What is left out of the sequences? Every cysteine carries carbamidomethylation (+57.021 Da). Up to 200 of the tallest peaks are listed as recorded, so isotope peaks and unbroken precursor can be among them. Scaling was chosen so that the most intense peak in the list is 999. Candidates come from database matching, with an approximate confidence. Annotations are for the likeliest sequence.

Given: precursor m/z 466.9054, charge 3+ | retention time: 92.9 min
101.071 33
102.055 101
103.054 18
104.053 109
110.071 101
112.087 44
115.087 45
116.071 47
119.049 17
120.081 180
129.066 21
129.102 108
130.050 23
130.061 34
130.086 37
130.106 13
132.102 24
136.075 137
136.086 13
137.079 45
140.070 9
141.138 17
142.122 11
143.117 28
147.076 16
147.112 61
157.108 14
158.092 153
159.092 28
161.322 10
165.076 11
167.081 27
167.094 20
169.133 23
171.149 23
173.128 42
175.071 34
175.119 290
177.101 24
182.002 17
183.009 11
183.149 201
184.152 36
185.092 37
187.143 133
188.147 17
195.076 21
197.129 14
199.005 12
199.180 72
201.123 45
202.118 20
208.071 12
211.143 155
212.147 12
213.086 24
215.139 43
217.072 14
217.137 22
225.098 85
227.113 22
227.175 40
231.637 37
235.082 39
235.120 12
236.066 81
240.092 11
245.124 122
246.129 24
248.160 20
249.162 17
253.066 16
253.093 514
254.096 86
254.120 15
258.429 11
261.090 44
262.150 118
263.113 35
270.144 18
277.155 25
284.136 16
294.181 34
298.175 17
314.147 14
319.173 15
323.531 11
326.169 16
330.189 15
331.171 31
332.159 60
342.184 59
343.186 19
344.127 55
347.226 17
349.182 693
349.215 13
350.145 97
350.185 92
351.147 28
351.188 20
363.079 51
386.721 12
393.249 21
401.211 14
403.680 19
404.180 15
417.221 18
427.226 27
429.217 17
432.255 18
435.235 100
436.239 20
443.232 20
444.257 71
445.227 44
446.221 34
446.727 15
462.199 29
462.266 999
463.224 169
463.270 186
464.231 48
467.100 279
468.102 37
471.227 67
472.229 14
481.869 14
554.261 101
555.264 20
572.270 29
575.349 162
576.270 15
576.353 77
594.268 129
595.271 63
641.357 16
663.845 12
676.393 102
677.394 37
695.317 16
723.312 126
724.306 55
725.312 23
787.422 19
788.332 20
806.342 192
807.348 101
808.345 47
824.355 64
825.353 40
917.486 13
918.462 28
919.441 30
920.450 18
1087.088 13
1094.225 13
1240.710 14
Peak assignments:
imm(E): 102.06
imm(M): 104.05
imm(H): 110.07
imm(R-NH3): 112.09
SS-CO internal: 147.08
y1-H2O: 157.11
y1-NH3: 158.09
LS-CO internal: 173.13
SS internal: 175.07
y1: 175.12
PI-CO internal: 183.15
PI-CO internal isotope: 184.15
TI-CO internal: 187.14
TI-CO internal isotope: 188.15
TI-H2O internal: 197.13
IL-CO internal: 199.18
LS internal: 201.12
PI internal: 211.14
PI internal isotope: 212.15
TI internal: 215.14
a2: 225.10
IL internal: 227.18
y4^2: 231.64
b2-H2O: 235.08
HP internal: 235.12
y2-NH3: 245.12
y2-NH3 isotope: 246.13
b2: 253.09
b2 isotope: 254.10
ME internal: 261.09
y2: 262.15
y6-NH3^2: 330.19
y3-H2O: 331.17
y3-NH3: 332.16
PIM internal: 342.18
PIM internal isotope: 343.19
y3: 349.18
b3: 350.15
y3 isotope: 350.19
b3 isotope: 351.15
y3 2nd isotope: 351.19
b7-H2O^2: 403.68
b7-H2O^2 isotope: 404.18
a4: 435.24
a4 isotope: 436.24
y4-H2O: 444.26
y4: 462.27
b4: 463.22
y4 isotope: 463.27
b4 isotope: 464.23
PIME internal: 471.23
PIME internal isotope: 472.23
PIMET internal: 572.27
y5: 575.35
y5 isotope: 576.35
b5: 594.27
b5 isotope: 595.27
y6: 676.39
y6 isotope: 677.39
a6: 695.32
b6: 723.31
y7-H2O: 787.42
b7-H2O: 806.34
b7-H2O isotope: 807.35
b7-H2O 2nd isotope: 808.35
b7: 824.36
b7 isotope: 825.35
y8-H2O: 918.46
Peptide: DHPIMETILSSR 99%
Precursor mass error: -2.1 ppm
Matched intensity: 71%
Protein: rRNA-processing protein (DASC09_031760, A0AAV5QMQ4)
Measured neutral mass: 1397.694 Da
Order not fixed by the main ion series: D1-H2

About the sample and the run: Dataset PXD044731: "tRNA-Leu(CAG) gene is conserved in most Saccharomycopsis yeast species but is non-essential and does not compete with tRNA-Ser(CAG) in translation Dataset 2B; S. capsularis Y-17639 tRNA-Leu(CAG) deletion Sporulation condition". Source species: Saccharomycopsis capsularis. Cells scraped from YM agar after 24 days; Preomics iST lysis, LysC/trypsin digestion, optional iST fractionation; C18 nanoLC (60 or 180 min gradient) on Q Exactive, data-dependent top-12 HCD. Sample conditions: strain: NRRL Y-17639; genotype: tRNA-Leu(CAG) deletion; material: cells; treatment: sporulation condition; medium: YM agar; time: 24 days at 25 °C. Digestion protease: trypsin. Fragment spectra were generated by HCD and measured on Q Exactive.